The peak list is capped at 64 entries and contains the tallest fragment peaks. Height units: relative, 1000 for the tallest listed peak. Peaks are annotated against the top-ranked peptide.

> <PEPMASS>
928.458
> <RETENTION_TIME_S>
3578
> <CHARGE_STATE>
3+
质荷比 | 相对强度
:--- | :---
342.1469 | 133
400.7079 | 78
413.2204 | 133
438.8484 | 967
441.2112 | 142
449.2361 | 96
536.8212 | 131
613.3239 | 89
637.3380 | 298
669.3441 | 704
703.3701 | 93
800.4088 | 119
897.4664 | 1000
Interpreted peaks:
y9+: 897.4664
y13++: 669.3441
y13-CH4SO++: 637.3380
internal-PPM[Oxidation]: 342.1469
y8+: 800.4088
y9++: 449.2361
y7+: 703.3701
b6+: 613.3239
y8++: 400.7079
Best match: EADALLQSMGITSEPPM[Oxidation]VPPPTSPSSK
Reliability: low
Observed mass: 2782.352 Da

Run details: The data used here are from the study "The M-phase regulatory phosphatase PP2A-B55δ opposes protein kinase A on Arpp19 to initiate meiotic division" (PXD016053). Derived from Xenopus laevis. Protease for the digest: trypsin. What were the spectra measured on? Q Exactive Plus.